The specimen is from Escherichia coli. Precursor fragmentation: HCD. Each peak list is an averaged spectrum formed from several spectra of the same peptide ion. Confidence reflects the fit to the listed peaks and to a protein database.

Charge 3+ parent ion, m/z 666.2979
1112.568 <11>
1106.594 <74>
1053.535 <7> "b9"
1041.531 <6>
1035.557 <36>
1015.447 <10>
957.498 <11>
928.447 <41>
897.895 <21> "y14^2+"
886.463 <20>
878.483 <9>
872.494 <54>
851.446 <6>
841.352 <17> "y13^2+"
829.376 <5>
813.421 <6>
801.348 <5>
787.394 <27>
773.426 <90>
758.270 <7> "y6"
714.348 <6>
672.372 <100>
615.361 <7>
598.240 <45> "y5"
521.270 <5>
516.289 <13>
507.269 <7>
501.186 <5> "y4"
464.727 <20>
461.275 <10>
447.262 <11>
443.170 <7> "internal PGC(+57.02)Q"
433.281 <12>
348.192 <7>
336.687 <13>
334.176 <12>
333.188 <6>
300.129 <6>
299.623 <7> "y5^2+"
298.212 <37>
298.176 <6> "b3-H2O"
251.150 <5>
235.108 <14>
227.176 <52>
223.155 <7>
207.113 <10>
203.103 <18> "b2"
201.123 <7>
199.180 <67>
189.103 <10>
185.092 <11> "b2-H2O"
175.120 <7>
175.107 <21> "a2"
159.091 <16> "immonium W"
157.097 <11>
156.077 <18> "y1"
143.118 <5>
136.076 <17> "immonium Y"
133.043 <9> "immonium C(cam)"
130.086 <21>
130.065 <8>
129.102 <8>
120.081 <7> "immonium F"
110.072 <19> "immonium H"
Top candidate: TTLSSRPFYWC(+57.02)PGC(+57.02)QH [90%]
Formula: C88H125N25O25S2
Theoretical neutral mass: 1995.8720 Da
Matched intensity: 22%
Protein match: Endonuclease 8 (nei, P50465)
Organism: Escherichia coli
Residues the ladder does not order: S4-Y9, G13-Q15